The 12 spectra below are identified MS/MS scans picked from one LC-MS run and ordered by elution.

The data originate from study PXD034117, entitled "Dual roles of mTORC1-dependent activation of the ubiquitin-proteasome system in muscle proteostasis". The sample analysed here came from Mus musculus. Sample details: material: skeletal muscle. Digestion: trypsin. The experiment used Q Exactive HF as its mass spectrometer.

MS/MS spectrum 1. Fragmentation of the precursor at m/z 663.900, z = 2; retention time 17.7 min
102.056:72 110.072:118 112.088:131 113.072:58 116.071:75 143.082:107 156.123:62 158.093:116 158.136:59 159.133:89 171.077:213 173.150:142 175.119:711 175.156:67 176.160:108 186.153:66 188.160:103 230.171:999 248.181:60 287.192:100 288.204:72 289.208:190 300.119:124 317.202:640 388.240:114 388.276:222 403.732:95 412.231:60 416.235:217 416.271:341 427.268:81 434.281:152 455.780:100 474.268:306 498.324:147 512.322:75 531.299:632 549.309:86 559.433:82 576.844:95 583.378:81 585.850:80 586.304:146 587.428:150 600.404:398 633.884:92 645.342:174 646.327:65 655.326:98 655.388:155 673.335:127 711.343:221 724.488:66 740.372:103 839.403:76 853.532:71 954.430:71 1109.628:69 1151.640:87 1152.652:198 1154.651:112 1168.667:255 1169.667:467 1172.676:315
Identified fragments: 175.119 y1 +R; 474.268 y4 +GLE; 740.372 y6 +HE; 587.428 b1 +(tmt)-K(tmt); 724.488 b2 +H; 853.532 b3 +E; 455.780 b4 2+ +G; 512.322 b5 2+ +L; 576.844 b6 2+ +E; 158.093 y1-NH3; 559.433 a1; 655.388 precursor-NH3 2+; 102.056 imm. E; 110.072 imm. H; 112.088 imm. R-NH3; 230.171 cleaved tag
Shortlist: {"(tmt)-K(tmt)HEGLER": "confident, 99%"}
Cleavages seen: 6 of 6 | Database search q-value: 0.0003 | Organism: Mus musculus | Stretches of unproven order: none

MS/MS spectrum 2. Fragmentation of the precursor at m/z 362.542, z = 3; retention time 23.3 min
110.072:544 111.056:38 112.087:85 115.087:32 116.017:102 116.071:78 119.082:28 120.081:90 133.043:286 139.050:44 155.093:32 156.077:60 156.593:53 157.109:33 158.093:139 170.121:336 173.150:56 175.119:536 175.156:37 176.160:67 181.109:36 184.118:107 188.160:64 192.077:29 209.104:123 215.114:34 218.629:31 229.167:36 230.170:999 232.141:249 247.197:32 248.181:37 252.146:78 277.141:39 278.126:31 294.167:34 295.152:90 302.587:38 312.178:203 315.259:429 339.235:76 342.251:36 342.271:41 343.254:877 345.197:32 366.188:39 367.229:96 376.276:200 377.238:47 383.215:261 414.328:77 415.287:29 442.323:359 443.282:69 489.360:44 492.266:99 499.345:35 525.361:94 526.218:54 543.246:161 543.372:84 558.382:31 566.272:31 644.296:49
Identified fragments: 175.119 y1 +R; 312.178 y2 +H; 156.593 y2 2+; 383.215 y3 +A; 543.246 y4 +C(cam); 644.296 y5 +T; 343.254 b1 +(tmt)-I; 442.323 b2 +V; 543.372 b3 +T; 157.109 y1-H2O; 158.093 y1-NH3; 294.167 y2-H2O; 295.152 y2-NH3; 366.188 y3-NH3; 526.218 y4-NH3; 525.361 b3-H2O; 315.259 a1; 414.328 a2; 181.109 int AH-CO; 209.104 int AH; 110.072 imm. H; 112.087 imm. R-NH3; 133.043 imm. C(cam); 230.170 cleaved tag
Shortlist: {"(tmt)-IVTC(cam)AHR": "confident, 99%"}
Cleavages seen: 6 of 6 | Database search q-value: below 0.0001 | Organism: Mus musculus | Stretches of unproven order: none

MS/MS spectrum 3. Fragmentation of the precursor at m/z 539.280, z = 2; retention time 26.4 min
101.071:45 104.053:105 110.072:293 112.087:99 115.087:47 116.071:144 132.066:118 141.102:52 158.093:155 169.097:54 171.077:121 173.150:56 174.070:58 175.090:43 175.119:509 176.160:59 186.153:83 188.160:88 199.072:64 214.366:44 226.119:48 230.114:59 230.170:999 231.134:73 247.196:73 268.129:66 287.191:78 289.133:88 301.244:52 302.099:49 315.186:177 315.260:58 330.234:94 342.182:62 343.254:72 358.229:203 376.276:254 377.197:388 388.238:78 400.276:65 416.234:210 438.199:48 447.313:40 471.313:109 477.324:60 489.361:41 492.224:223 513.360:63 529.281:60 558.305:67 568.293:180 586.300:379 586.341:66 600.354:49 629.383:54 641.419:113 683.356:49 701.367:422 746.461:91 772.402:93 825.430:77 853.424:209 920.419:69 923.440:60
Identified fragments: 175.119 y1 +R; 377.197 y3 +AM; 492.224 y4 +D; 358.229 b1 +(tmt)-Q; 471.313 b2 +I; 586.341 b3 +D; 701.367 b4 +D; 772.402 b5 +A; 158.093 y1-NH3; 289.133 y2-NH3; 683.356 b4-H2O; 330.234 a1; 302.099 int DDA; 101.071 imm. Q; 104.053 imm. M; 112.087 imm. R-NH3; 230.170 cleaved tag
Shortlist: {"(tmt)-QIDDAMR": "probable, 90%"}
Cleavages seen: 6 of 6 | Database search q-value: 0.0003 | Organism: Mus musculus | Stretches of unproven order: none

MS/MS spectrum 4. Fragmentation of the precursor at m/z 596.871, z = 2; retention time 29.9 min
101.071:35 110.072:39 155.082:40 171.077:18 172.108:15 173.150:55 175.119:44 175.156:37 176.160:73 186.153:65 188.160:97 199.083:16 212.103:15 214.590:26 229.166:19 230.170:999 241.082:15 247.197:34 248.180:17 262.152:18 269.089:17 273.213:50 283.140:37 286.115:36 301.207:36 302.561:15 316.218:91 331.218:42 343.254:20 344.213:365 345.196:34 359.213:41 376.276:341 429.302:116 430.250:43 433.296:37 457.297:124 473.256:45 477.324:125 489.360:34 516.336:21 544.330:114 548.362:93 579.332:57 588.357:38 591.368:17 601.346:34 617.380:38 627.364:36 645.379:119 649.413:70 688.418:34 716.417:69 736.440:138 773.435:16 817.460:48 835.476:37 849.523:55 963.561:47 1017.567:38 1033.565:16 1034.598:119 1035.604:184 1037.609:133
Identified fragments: 376.276 y1 +K(tmt); 477.324 y2 +T; 548.362 y3 +A; 649.413 y4 +T; 736.440 y5 +S; 849.523 y6 +L; 344.213 b1 +(tmt)-N; 457.297 b2 +L; 544.330 b3 +S; 645.379 b4 +T; 716.417 b5 +A; 817.460 b6 +T; 627.364 b4-H2O; 316.218 a1; 429.302 a2; 516.336 a3; 617.380 a4; 688.418 a5; 588.357 precursor-NH3 2+; 230.170 cleaved tag
Shortlist: {"(tmt)-NLSTATK(tmt)": "confident, 99%"}
Cleavages seen: 6 of 6 | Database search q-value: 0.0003 | Organism: Mus musculus | Stretches of unproven order: none

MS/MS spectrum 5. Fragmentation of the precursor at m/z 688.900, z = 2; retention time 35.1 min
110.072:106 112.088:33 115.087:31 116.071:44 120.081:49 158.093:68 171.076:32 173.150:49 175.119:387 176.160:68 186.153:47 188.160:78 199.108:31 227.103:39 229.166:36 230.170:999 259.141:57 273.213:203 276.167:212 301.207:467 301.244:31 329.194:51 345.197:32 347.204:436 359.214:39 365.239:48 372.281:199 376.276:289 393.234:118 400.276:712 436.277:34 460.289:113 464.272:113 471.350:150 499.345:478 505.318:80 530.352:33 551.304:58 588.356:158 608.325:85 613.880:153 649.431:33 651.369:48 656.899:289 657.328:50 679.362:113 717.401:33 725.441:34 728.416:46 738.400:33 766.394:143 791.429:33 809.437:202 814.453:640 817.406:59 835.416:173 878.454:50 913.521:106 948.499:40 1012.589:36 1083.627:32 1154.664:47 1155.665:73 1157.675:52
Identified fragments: 376.276 y1 +K(tmt); 505.318 y2 +E; 878.454 y5 +PEM(ox); 301.207 b1 +(tmt)-A; 400.276 b2 +V; 499.345 b3 +V; 725.441 b5 +PE; 588.356 y3-CH4SO; 717.401 y4-CH4SO; 814.453 y5-CH4SO; 913.521 y6-CH4SO; 1012.589 y7-CH4SO; 273.213 a1; 372.281 a2; 471.350 a3; 656.899 precursor-CH4SO 2+; 230.170 cleaved tag
Shortlist: {"(tmt)-AVVPEM(ox)EK(tmt)": "confident, 99%"}
Cleavages seen: 6 of 7 | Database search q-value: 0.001 | Organism: Mus musculus | Stretches of unproven order: P4-E5

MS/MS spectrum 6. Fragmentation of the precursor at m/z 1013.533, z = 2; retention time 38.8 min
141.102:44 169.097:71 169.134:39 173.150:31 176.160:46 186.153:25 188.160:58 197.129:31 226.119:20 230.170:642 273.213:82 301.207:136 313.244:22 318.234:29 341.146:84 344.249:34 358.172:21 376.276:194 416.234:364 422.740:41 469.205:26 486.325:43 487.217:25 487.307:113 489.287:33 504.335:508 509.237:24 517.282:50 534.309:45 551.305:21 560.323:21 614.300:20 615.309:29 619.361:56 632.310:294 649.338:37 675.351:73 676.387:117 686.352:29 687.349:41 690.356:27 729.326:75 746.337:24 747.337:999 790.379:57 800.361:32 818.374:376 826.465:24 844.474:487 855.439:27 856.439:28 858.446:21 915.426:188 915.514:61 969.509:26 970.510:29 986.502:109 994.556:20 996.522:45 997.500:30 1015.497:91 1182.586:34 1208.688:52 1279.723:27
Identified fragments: 376.276 y1 +K(tmt); 504.335 y2 +Q; 619.361 y3 +D; 676.387 y4 +G; 844.474 y6 +PA; 915.514 y7 +A; 1208.688 y10 +PVP; 1279.723 y11 +A; 301.207 b1 +(tmt)-A; 416.234 b2 +D; 517.282 b3 +T; 632.310 b4 +D; 747.337 b5 +D; 818.374 b6 +A; 915.426 b7 +P; 1182.586 b10 +VPA; 486.325 y2-H2O; 487.307 y2-NH3; 826.465 y6-H2O; 994.556 y8-H2O; 614.300 b4-H2O; 729.326 b5-H2O; 800.361 b6-H2O; 273.213 a1; 489.287 a3; 790.379 a6; 141.102 int AP-CO; 169.097 int AP; 169.134 int PV-CO; 197.129 int PV; 226.119 int PAG; 341.146 int PAGD; 469.205 int PAGDQ; 509.237 int PAPAGD; 230.170 cleaved tag
Shortlist: {"(tmt)-ADTDDAPVPAPAGDQK(tmt)": "confident, 99%"}
Cleavages seen: 13 of 15 | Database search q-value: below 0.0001 | Organism: Mus musculus | Stretches of unproven order: V8-P9, P11-A12

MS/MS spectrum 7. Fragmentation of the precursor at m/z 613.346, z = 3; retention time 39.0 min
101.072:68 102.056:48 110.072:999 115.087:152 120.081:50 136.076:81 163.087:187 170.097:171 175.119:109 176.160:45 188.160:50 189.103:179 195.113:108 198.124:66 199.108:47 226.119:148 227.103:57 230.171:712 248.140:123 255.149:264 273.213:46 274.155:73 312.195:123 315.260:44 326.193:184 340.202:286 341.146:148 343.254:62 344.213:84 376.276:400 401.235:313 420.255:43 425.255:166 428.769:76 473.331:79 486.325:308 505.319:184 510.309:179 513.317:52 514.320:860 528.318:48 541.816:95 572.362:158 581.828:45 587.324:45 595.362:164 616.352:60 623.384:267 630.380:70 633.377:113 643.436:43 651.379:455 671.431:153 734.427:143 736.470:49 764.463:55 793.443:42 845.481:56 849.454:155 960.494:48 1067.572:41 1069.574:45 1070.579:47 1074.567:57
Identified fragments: 376.276 y1 +K(tmt); 505.319 y2 +E; 633.377 y3 +Q; 734.427 y4 +T; 849.454 y5 +D; 1074.567 y7 +PQ; 344.213 b1 +(tmt)-N; 401.235 b2 +G; 514.320 b3 +L; 651.379 b4 +H; 326.193 b4 2+; 764.463 b5 +L; 616.352 y3-NH3; 960.494 y6-NH3; 486.325 a3; 623.384 a4; 736.470 a5; 198.124 int PQ-CO; 226.119 int PQ; 341.146 int PQD; 101.072 imm. Q; 102.056 imm. E; 110.072 imm. H; 230.171 cleaved tag
Shortlist: {"(tmt)-NGLHLPQDTQEK(tmt)": "confident, 99%"}
Cleavages seen: 10 of 11 | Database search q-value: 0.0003 | Organism: Mus musculus | Stretches of unproven order: P6-Q7

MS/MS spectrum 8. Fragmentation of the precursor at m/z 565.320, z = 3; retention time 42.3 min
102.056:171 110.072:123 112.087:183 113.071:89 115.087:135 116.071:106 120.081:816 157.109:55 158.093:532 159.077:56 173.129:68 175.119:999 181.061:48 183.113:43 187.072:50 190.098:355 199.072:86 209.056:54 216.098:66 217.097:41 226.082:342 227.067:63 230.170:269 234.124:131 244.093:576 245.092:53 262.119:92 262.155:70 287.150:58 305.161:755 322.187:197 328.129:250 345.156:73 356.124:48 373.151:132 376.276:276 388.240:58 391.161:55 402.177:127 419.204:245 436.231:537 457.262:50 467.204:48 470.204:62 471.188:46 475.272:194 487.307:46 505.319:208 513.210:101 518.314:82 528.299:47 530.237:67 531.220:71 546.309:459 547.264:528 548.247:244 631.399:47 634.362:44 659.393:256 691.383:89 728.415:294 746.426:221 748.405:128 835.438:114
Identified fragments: 376.276 y1 +K(tmt); 505.319 y2 +E; 634.362 y3 +E; 691.383 y4 +G; 748.405 y5 +G; 835.438 y6 +S; 388.240 b2 +(tmt)-SA; 475.272 b3 +S; 546.309 b4 +A; 659.393 b5 +L; 746.426 b6 +S; 487.307 y2-H2O; 457.262 b3-H2O; 528.299 b4-H2O; 728.415 b6-H2O; 518.314 a4; 631.399 a5; 226.082 int GGE-H2O; 244.093 int GGE; 102.056 imm. E; 230.170 cleaved tag
Shortlist: {"(tmt)-SASALSISGGEEK(tmt)": "confident, 99%"}
Cleavages seen: 11 of 12 | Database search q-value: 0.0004 | Stretches of unproven order: S1-A2

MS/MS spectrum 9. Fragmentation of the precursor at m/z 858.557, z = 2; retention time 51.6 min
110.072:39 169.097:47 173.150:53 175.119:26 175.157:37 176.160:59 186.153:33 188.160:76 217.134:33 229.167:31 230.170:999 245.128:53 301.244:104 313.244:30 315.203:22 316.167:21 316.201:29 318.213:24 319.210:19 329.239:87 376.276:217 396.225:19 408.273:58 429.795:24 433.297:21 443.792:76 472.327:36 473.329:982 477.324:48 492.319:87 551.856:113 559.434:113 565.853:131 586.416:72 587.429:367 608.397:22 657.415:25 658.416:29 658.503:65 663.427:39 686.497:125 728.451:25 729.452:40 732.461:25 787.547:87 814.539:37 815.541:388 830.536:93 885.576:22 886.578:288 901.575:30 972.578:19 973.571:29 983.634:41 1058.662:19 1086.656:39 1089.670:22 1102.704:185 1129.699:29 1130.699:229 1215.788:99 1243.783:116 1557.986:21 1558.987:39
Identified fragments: 376.276 y1 +K(tmt); 473.329 y2 +P; 586.416 y3 +I; 830.536 y5 +PF; 901.575 y6 +A; 587.429 b1 +(tmt)-K(tmt); 686.497 b2 +V; 815.541 b3 +E; 886.578 b4 +A; 443.792 b4 2+; 983.634 b5 +P; 492.319 b5 2+; 1130.699 b6 +F; 565.853 b6 2+; 1243.783 b7 +I; 559.434 a1; 658.503 a2; 787.547 a3; 1102.704 a6; 1215.788 a7; 169.097 int AP; 217.134 int PF-CO; 245.128 int PF; 316.167 int APF; 230.170 cleaved tag
Shortlist: {"(tmt)-K(tmt)VEAPFIPK(tmt)": "confident, 99%"}
Cleavages seen: 8 of 8 | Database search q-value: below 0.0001 | Stretches of unproven order: none

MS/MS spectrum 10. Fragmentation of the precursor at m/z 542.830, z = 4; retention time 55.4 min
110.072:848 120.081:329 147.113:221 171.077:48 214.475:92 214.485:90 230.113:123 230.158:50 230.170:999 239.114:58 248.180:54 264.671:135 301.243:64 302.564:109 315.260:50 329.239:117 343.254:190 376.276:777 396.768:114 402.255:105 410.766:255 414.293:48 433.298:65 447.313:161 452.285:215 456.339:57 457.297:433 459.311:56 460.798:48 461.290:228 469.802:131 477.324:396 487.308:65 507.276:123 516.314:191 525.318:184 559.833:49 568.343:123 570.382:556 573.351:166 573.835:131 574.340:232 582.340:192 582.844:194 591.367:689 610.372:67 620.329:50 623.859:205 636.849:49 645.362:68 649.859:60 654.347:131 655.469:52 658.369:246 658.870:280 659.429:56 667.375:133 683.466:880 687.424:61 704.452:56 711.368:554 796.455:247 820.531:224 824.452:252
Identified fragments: 376.276 y1 +K(tmt); 477.324 y2 +T; 591.367 y3 +N; 704.452 y4 +I; 329.239 b1 +(tmt)-V; 457.297 b2 +Q; 570.382 b3 +L; 683.466 b4 +L; 820.531 b5 +H; 410.766 b5 2+; 461.290 b6 2+ +T; 525.318 b7 2+ +Q; 582.340 b8 2+ +N; 459.311 y2-H2O; 230.158 y2-H2O 2+; 573.351 y3-H2O; 574.340 y3-NH3; 687.424 y4-NH3; 402.255 b5-NH3 2+; 452.285 b6-H2O 2+; 516.314 b7-H2O 2+; 623.859 b9-H2O 2+; 667.375 b10-H2O 2+; 301.243 a1; 655.469 a4; 230.113 int TQ; 239.114 int HT; 110.072 imm. H; 230.170 cleaved tag; 582.844 b8 2+ M+1
Shortlist: {"(tmt)-VQLLHTQNTSLINTK(tmt)": "confident, 99%"}
Cleavages seen: 12 of 14 | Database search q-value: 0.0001 | Stretches of unproven order: T9-L11

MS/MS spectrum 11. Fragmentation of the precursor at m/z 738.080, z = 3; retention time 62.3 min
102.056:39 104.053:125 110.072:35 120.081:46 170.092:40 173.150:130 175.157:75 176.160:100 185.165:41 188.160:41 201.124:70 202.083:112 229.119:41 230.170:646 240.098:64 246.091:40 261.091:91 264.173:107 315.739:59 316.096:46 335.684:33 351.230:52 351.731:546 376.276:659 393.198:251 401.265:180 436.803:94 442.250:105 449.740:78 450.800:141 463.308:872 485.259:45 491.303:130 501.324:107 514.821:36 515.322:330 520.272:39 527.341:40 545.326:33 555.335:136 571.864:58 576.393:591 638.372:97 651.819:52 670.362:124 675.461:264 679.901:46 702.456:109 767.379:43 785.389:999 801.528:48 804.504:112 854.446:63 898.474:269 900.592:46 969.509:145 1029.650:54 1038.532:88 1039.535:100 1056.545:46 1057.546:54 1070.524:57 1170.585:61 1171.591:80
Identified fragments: 376.276 y1 +K(tmt); 491.303 y2 +D; 638.372 y3 +F; 854.446 y5 +DT; 1070.524 y7 +TD; 702.456 b2 +(tmt)-K(tmt)D; 351.731 b2 2+; 801.528 b3 +V; 401.265 b3 2+; 900.592 b4 +V; 450.800 b4 2+; 515.322 b5 2+ +E; 571.864 b6 2+ +L; 679.901 b8 2+ +TD; 102.056 imm. E; 120.081 imm. F; 230.170 cleaved tag
Shortlist: {"(tmt)-K(tmt)DVVELTDDTFDK(tmt)": "probable, 90%"}
Cleavages seen: 9 of 12 | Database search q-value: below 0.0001 | Organism: Mus musculus | Stretches of unproven order: K1-D2, T7-D8, D9-T10

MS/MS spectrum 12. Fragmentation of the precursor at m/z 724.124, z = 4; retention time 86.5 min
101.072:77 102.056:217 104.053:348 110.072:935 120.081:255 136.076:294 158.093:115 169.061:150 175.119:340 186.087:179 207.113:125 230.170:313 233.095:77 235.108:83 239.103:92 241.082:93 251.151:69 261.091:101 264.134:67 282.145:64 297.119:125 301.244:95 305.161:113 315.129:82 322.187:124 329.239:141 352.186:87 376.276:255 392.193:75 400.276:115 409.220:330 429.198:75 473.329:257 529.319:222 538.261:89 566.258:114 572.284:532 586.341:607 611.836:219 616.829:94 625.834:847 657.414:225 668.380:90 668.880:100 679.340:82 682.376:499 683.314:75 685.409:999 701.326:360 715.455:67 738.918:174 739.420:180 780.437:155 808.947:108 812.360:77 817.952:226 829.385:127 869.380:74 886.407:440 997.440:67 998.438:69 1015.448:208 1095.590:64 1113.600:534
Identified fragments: 175.119 y1 +R; 322.187 y2 +F; 409.220 y3 +S; 572.284 y4 +Y; 701.326 y5 +E; 829.385 y6 +Q; 886.407 y7 +G; 1015.448 y8 +E; 329.239 b1 +(tmt)-V; 400.276 b2 +A; 529.319 b3 +E; 586.341 b4 +G; 685.409 b5 +V; 1113.600 b9; 625.834 b10 2+ +H; 682.376 b11 2+ +L; 738.918 b12 2+ +L; 817.952 b14 2+ +TG; 158.093 y1-NH3; 305.161 y2-NH3; 392.193 y3-NH3; 683.314 y5-H2O; 812.360 y6-NH3; 869.380 y7-NH3; 997.440 y8-H2O; 1095.590 b9-H2O; 616.829 b10-H2O 2+; 780.437 b13-H2O 2+; 808.947 b14-H2O 2+; 301.244 a1; 657.414 a5; 186.087 int GQ; 207.113 int SF-CO; 233.095 int ME-CO; 235.108 int SF; 251.151 int HL; 261.091 int ME; 297.119 int EGQ-H2O; 315.129 int EGQ; 429.198 int PTTE; 566.258 int PTTEH; 679.340 int PTTEHL; 101.072 imm. Q; 102.056 imm. E; 104.053 imm. M; 110.072 imm. H; 120.081 imm. F; 136.076 imm. Y; 230.170 cleaved tag; 739.420 b12 2+ M+1; 998.438 y8-H2O M+1
Shortlist: {"(tmt)-VAEGVPTTEHLLTGLMEGQEYSFR": "confident, 99%"}
Cleavages seen: 18 of 23 | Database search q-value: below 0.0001 | Organism: Mus musculus | Stretches of unproven order: P6-E9, T13-G14, L15-M16